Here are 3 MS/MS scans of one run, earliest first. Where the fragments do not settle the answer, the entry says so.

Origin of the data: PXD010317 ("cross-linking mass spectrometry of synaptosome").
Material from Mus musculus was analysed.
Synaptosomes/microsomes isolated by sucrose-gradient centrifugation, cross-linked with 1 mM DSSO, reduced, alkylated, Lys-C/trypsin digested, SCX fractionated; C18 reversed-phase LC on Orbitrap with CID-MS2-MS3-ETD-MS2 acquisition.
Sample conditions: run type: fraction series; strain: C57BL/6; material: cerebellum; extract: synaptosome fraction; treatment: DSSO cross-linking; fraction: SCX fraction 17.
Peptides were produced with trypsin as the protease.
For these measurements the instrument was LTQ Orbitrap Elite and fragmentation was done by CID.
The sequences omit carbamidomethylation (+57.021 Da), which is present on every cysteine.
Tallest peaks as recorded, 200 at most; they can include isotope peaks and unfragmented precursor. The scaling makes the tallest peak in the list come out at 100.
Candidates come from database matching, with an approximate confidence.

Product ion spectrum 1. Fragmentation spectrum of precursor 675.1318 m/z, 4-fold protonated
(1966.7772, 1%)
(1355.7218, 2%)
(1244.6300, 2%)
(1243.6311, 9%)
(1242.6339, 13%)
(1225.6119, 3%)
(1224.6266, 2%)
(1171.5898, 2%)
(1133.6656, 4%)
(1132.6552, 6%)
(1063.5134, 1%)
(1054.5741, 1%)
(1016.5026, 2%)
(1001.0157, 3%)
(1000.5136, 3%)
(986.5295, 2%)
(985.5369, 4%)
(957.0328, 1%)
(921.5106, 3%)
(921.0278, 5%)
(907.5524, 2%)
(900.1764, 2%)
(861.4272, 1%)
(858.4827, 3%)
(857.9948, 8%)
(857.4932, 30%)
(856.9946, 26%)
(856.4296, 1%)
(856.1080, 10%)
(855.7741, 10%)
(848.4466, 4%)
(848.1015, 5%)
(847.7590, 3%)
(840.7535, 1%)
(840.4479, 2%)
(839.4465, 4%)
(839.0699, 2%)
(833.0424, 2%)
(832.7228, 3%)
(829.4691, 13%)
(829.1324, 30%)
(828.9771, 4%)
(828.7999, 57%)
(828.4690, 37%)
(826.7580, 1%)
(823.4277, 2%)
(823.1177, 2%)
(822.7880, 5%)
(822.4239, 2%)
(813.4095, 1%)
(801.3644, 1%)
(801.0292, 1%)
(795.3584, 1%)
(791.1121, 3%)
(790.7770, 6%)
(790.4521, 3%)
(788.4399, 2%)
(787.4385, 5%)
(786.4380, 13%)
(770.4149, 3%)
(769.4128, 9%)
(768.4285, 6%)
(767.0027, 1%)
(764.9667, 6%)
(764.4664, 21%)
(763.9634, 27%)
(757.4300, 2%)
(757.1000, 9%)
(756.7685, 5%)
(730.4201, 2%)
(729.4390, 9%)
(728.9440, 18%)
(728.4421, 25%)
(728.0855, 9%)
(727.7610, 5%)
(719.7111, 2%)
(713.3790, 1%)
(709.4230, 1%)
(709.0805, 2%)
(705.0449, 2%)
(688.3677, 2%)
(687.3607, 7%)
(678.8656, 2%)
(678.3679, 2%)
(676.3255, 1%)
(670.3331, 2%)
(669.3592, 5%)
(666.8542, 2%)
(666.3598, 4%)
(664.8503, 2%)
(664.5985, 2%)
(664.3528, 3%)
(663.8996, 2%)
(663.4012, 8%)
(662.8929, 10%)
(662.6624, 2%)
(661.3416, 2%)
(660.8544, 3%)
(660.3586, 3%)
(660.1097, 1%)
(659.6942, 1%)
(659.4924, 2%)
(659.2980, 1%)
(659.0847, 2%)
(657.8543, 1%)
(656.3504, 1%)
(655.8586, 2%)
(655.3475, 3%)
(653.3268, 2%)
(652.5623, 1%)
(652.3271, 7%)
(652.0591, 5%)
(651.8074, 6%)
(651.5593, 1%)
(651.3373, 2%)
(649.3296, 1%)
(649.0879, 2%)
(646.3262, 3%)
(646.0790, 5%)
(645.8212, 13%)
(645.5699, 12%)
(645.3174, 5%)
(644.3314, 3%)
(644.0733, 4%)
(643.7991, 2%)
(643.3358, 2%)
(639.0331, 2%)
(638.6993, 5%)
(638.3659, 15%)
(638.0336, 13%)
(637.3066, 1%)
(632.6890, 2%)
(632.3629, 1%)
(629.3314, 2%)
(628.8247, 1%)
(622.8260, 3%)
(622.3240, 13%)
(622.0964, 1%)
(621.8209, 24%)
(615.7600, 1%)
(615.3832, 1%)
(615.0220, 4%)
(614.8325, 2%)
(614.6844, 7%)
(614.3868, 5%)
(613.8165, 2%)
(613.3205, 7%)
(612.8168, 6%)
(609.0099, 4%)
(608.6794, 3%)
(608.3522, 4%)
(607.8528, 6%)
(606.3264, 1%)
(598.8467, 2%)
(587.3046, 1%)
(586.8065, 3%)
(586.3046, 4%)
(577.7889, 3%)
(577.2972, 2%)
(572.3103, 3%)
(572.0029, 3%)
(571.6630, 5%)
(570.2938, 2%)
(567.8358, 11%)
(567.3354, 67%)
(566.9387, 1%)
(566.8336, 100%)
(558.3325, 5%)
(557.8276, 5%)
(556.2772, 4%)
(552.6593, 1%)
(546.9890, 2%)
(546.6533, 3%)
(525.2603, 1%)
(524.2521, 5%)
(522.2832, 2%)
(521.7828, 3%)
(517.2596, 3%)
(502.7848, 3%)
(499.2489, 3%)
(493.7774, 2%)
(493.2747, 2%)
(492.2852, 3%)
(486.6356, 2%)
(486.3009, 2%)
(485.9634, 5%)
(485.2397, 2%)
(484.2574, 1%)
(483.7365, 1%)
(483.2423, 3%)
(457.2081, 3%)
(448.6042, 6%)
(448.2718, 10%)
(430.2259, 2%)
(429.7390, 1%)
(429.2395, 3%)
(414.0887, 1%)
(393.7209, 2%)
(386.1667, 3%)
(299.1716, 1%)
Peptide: TLNTSGLVAQGEALPIPGAHRPGLVTK (confidence 0.99)
Peak annotations:
int VAQ 299.1716
int AQGE 386.1667
b(4) 430.2259
y(13) 3+ 448.2718
y(13) 3+ 13C 448.6042
y(14) 3+ 485.9634
y(14) 3+ 13C 486.3009
y(14) 3+ 13C2 486.6356
b(5)-H2O 499.2489
b(5) 517.2596
y(16) 3+ 552.6593
b(6)-H2O 556.2772
y(11)-H2O 2+ 557.8276
y(11)-H2O 2+ 13C 558.3325
y(11) 2+ 566.8336
y(11) 2+ 13C 567.3354
y(11) 2+ 13C2 567.8358
y(17) 3+ 571.6630
y(17) 3+ 13C 572.0029
y(6) 614.3868
y(19) 3+ 638.0336
y(19) 3+ 13C 638.3659
y(19) 3+ 13C2 638.6993
y(19) 3+ 13C3 639.0331
y(13)-H2O 2+ 662.8929
b(7)-H2O 669.3592
b(7)-NH3 670.3331
b(7) 687.3607
b(7) 13C 688.3677
y(22) 3+ 727.7610
y(14) 2+ 728.4421
y(14) 2+ 13C 728.9440
y(14) 2+ 13C2 729.4390
y(23) 3+ 756.7685
y(23) 3+ 13C 757.1000
y(23) 3+ 13C2 757.4300
y(15) 2+ 763.9634
y(15) 2+ 13C 764.4664
y(15) 2+ 13C2 764.9667
b(8)-H2O 768.4285
b(8)-NH3 769.4128
b(8)-NH3 13C 770.4149
b(8) 786.4380
b(8) 13C 787.4385
b(8) 13C2 788.4399
y(24) 3+ 790.4521
y(16) 2+ 828.4690
y(16) 2+ 13C 828.9771
b(9)-H2O 839.4465
b(9)-H2O 13C 840.4479
y(17) 2+ 856.9946
y(17) 2+ 13C 857.4932
y(17) 2+ 13C2 857.9948
y(8) 907.5524
y(18) 2+ 921.0278
b(10) 985.5369
y(11) 1132.6552
y(11) 13C 1133.6656
b(12) 1171.5898
b(13)-H2O 1224.6266
b(13)-NH3 1225.6119
b(13) 1242.6339
b(13) 13C 1243.6311
b(13) 13C2 1244.6300
b(14) 1355.7218

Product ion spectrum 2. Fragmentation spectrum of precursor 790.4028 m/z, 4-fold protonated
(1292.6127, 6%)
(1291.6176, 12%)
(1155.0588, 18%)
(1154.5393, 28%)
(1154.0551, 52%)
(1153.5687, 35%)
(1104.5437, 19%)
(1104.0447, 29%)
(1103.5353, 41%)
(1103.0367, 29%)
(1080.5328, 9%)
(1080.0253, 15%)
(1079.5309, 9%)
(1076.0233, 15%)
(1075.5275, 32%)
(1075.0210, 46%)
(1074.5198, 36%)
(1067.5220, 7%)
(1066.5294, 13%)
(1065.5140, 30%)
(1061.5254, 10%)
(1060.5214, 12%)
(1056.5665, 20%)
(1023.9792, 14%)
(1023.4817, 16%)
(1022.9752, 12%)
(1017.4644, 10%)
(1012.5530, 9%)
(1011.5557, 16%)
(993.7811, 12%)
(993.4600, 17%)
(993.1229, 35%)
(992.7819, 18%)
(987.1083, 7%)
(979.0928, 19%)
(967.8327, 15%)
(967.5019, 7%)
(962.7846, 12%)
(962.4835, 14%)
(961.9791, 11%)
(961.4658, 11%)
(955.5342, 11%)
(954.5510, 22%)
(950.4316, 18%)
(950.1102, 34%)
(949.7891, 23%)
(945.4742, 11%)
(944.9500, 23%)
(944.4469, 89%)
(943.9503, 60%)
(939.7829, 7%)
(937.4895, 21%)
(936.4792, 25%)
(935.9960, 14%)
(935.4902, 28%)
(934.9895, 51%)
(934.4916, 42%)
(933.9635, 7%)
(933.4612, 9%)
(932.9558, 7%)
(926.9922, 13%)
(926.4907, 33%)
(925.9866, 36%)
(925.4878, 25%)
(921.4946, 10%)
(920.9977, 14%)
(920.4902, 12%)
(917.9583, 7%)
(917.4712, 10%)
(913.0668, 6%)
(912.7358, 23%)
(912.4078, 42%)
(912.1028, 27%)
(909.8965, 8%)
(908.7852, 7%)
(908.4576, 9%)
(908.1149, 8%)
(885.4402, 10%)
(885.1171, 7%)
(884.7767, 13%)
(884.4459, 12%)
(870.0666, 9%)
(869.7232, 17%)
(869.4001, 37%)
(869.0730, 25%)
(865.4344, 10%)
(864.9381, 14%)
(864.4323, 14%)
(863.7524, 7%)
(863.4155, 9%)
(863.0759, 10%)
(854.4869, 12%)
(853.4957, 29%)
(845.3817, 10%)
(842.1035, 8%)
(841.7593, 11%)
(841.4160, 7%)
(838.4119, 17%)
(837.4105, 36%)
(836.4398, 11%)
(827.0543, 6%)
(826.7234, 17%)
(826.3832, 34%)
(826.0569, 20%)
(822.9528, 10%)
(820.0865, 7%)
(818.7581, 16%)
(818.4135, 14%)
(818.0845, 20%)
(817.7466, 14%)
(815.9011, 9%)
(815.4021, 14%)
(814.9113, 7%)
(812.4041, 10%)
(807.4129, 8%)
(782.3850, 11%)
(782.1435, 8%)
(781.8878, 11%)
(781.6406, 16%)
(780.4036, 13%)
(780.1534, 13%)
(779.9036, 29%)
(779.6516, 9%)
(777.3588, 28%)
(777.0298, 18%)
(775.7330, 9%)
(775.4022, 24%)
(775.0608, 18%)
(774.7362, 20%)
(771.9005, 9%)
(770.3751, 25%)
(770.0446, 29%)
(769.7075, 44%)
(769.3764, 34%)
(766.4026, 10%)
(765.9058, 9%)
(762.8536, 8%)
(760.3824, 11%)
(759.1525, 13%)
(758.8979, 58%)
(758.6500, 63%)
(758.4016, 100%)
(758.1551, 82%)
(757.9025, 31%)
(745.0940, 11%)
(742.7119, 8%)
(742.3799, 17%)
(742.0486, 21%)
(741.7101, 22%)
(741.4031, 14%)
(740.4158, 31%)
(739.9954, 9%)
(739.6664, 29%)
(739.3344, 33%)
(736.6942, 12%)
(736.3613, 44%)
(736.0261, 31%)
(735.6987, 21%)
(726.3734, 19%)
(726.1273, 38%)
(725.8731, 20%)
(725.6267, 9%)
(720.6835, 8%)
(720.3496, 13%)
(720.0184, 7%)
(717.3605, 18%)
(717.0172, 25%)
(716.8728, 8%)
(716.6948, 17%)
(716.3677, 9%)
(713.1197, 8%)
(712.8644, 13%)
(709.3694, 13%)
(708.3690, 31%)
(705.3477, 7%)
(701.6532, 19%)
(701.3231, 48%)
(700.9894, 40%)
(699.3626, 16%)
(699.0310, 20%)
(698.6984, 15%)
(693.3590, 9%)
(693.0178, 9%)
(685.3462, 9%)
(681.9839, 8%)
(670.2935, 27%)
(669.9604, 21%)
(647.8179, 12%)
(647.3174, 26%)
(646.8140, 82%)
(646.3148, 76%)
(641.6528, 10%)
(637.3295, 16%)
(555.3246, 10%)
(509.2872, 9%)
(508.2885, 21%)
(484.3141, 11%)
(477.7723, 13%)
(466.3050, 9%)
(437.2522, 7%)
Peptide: (carb)-RLLEQGITGPEGHVLSHPEEVEAEAVYR (confidence 0.70)
Peak annotations:
y(3) 437.2522
b(8) 2+ 477.7723
y(4) 508.2885
y(4) 13C 509.2872
b(4) 555.3246
y(5) 637.3295
y(11) 2+ 646.3148
y(11) 2+ 13C 646.8140
y(11) 2+ 13C2 647.3174
y(11) 2+ 13C3 647.8179
b(19) 3+ 698.6984
b(19) 3+ 13C 699.0310
b(19) 3+ 13C2 699.3626
y(6) 708.3690
y(6) 13C 709.3694
b(13) 2+ 716.3677
y(19) 3+ 716.6948
b(13) 2+ 13C 716.8728
y(20) 3+ 735.6987
b(6) 740.4158
b(20) 3+ 741.7101
b(20) 3+ 13C 742.0486
b(20) 3+ 13C2 742.3799
b(20) 3+ 13C3 742.7119
b(14) 2+ 765.9058
b(14) 2+ 13C 766.4026
y(21) 3+ 769.3764
y(21) 3+ 13C 769.7075
y(21) 3+ 13C2 770.0446
y(21) 3+ 13C3 770.3751
b(21) 3+ 774.7362
y(14) 2+ 814.9113
b(22) 3+ 817.7466
b(22) 3+ 13C 818.0845
b(22) 3+ 13C2 818.4135
y(7) 837.4105
y(7) 13C 838.4119
b(23) 3+ 841.4160
b(7) 853.4957
y(15) 2+ 864.4323
y(15) 2+ 13C 864.9381
y(15) 2+ 13C2 865.4344
b(24) 3+ 884.4459
b(24) 3+ 13C 884.7767
b(24) 3+ 13C2 885.1171
b(25) 3+ 908.1149
b(25) 3+ 13C 908.4576
b(25) 3+ 13C2 908.7852
b(17)-H2O 2+ 925.4878
b(17)-NH3 2+ 925.9866
b(17)-NH3 2+ 13C 926.4907
b(17)-NH3 2+ 13C2 926.9922
y(16) 2+ 932.9558
y(16) 2+ 13C 933.4612
y(16) 2+ 13C2 933.9635
b(17) 2+ 934.4916
b(17) 2+ 13C 934.9895
b(17) 2+ 13C2 935.4902
b(17) 2+ 13C3 935.9960
y(8) 936.4792
y(8) 13C 937.4895
b(8) 954.5510
y(17) 2+ 961.4658
b(9) 1011.5557
b(9) 13C 1012.5530
y(18)-NH3 2+ 1017.4644
y(9) 1065.5140
y(19) 2+ 1074.5198
y(19) 2+ 13C 1075.0210
y(19) 2+ 13C2 1075.5275
y(19) 2+ 13C3 1076.0233
y(20) 2+ 1103.0367
y(20) 2+ 13C 1103.5353
y(20) 2+ 13C2 1104.0447
y(20) 2+ 13C3 1104.5437
y(21) 2+ 1153.5687
y(11) 1291.6176
y(11) 13C 1292.6127

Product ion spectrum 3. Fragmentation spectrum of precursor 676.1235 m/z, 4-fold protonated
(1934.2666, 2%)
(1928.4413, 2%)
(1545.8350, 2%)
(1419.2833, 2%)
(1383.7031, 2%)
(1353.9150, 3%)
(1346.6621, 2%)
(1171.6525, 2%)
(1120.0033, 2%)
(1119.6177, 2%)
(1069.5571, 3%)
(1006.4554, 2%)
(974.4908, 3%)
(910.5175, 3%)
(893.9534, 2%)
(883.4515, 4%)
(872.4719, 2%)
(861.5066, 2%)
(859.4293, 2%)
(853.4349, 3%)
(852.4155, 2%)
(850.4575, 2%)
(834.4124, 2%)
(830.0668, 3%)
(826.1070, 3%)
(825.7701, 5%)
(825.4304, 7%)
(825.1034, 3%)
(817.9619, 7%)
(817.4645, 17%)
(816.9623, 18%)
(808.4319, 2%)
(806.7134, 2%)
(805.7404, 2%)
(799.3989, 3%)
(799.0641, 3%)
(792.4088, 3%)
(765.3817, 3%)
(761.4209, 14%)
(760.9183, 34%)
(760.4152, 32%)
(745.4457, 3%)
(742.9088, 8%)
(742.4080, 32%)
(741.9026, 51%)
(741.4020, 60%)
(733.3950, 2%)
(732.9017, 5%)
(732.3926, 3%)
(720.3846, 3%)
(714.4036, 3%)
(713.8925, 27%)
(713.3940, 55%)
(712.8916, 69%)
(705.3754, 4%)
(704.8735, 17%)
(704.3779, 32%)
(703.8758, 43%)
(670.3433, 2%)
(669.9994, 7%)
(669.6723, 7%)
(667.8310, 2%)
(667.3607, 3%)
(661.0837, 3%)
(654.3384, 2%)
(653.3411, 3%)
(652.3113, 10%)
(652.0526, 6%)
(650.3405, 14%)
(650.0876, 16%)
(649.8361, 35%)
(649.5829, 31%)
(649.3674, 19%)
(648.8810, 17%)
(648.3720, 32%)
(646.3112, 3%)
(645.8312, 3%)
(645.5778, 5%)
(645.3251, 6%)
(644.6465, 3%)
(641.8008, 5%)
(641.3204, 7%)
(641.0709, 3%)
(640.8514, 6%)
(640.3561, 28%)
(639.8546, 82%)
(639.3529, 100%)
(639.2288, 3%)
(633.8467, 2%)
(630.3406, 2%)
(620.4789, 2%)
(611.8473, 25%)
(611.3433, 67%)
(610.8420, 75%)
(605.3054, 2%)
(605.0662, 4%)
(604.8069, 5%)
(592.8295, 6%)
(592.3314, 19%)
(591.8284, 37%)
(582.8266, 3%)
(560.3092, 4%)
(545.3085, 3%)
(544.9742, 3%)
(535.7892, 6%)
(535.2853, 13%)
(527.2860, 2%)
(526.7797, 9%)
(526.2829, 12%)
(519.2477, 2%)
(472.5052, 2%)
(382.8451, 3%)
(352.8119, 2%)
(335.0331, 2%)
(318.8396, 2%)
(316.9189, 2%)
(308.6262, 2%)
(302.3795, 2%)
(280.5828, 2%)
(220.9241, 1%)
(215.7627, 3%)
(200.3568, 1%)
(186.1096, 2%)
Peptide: NSDRTPLVSVLLEGPPHSGKTALAAK(carb) (confidence 0.40)
Peak annotations:
b(10)-H2O 2+ 526.2829
b(10)-H2O 2+ 13C 526.7797
b(10)-H2O 2+ 13C2 527.2860
b(10) 2+ 535.2853
b(10) 2+ 13C 535.7892
y(16) 3+ 544.9742
y(16) 3+ 13C 545.3085
b(11)-H2O 2+ 582.8266
b(11) 2+ 591.8284
b(11) 2+ 13C 592.3314
b(11) 2+ 13C2 592.8295
y(12) 2+ 610.8420
y(12) 2+ 13C 611.3433
y(12) 2+ 13C2 611.8473
y(13)-H2O 2+ 630.3406
y(13) 2+ 639.3529
y(13) 2+ 13C 639.8546
y(13) 2+ 13C2 640.3561
b(12) 2+ 648.3720
y(14) 2+ 703.8758
y(14) 2+ 13C 704.3779
y(14) 2+ 13C2 704.8735
y(14) 2+ 13C3 705.3754
b(13) 2+ 712.8916
b(13) 2+ 13C 713.3940
b(13) 2+ 13C2 713.8925
b(14)-H2O 2+ 732.3926
b(14) 2+ 741.4020
b(14) 2+ 13C 741.9026
b(14) 2+ 13C2 742.4080
b(14) 2+ 13C3 742.9088
y(15) 2+ 760.4152
y(15) 2+ 13C 760.9183
y(15) 2+ 13C2 761.4209
y(16) 2+ 816.9623
y(16) 2+ 13C 817.4645
y(16) 2+ 13C2 817.9619
b(10) 1069.5571